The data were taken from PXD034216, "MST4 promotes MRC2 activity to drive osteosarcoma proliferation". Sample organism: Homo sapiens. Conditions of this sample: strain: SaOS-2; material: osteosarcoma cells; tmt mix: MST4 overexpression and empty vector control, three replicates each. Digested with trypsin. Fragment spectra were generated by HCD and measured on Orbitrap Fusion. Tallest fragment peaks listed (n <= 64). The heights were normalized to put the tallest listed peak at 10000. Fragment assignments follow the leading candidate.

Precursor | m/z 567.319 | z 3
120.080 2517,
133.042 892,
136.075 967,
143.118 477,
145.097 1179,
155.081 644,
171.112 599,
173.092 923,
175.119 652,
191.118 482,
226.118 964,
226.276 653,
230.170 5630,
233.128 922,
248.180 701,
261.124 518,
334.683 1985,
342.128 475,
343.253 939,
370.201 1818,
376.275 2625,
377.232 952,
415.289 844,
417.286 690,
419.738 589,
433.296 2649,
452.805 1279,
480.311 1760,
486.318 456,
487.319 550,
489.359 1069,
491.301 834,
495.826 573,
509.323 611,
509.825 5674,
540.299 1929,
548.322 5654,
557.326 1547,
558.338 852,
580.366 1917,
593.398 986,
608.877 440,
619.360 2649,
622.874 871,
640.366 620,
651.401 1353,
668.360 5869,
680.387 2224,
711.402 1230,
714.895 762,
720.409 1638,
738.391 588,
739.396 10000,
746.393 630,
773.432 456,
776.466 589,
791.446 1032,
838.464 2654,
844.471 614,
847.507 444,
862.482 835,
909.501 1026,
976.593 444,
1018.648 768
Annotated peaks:
* 491.301 = y2 +K[TMT6plex]D
* 548.322 = y3 +G
* 619.360 = y4 +A
* 720.409 = y5 +T
* 791.446 = y6 +A
* 862.482 = y7 +A
* 540.299 = b2 +[TMT6plex]-FY
* 668.360 = b3 +Q
* 739.396 = b4 +A
* 838.464 = b5 +V
* 909.501 = b6 +A
* 773.432 = y6-H2O
* 844.471 = y7-H2O
* 640.366 = a3
* 711.402 = a4
* 143.118 = int(AV-CO)
* 145.097 = int(AT-CO)
* 155.081 = int(AT-H2O)
* 171.112 = int(AV)
* 173.092 = int(AT)
* 415.289 = int(GK[TMT6plex])
* 120.080 = imm F
* 136.075 = imm Y
* 230.170 = intact tag
ID: [TMT6plex]-FYQAVAATAGK[TMT6plex]D (99%)
Mods: a TMT 6/10/11-plex tag on the N-terminus and a TMT 6/10/11-plex tag on K11; Theoretical neutral mass: 1698.9347 Da; Intensity explained: 53%; Neutral mass: 1698.935 Da